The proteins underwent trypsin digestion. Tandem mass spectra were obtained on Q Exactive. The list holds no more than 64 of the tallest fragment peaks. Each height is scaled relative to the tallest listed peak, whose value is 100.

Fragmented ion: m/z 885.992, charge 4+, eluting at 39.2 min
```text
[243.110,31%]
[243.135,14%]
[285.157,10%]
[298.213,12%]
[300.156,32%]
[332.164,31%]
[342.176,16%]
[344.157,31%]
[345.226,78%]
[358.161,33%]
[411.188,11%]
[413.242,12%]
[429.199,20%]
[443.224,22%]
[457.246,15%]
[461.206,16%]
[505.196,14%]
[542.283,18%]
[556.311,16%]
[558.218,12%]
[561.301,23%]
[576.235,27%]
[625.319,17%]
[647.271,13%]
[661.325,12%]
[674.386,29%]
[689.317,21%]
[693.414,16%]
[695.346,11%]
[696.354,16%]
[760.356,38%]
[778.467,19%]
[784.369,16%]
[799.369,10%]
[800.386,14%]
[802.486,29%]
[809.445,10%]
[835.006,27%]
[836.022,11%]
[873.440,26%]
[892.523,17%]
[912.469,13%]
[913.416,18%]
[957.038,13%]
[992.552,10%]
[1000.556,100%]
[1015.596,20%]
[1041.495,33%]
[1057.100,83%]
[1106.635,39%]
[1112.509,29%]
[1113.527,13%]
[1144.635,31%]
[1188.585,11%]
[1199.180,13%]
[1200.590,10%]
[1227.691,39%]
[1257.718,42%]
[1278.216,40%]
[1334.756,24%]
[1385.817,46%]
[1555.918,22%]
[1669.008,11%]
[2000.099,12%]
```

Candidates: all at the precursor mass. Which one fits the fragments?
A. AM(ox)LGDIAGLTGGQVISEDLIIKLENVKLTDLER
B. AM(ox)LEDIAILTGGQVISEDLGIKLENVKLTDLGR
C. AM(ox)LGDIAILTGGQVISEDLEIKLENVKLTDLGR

Option B, AM(ox)LEDIAILTGGQVISEDLGIKLENVKLTDLGR. Compare the matched b and y ions: 1 for A, 29 for B and 10 for C.

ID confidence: confident, 99%
Fragment ions:
243.110: int. GGQ
243.135: int. LE
285.157: int. GQV
298.213: int. IAI
300.156: int. DIA
332.164: b3
342.176: int. GGQV
344.157: int. TGGQ
345.226: y3
358.161: int. LED
413.242: int. DIAI
429.199: int. EDIA
443.224: y4-17
461.206: b4
505.196: int. M(ox)LED
558.218: b5-18
561.301: y5
576.235: b5
625.319: b6-64
661.325: a6
674.386: y6
689.317: b6
693.414: y12^2
696.354: b7-64
760.356: b7
778.467: y14^2
802.486: y7
809.445: b8-64
835.006: y15^2
873.440: b8
892.523: y16^2
957.038: y17^2
1000.556: y18^2
1015.596: y9
1057.100: y19^2
1106.635: y20^2
1144.635: y10
1199.180: y22^2
1227.691: y23^2
1257.718: y11
1278.216: y24^2
1334.756: y25^2
1385.817: y12
1555.918: y14
1669.008: y15
2000.099: y18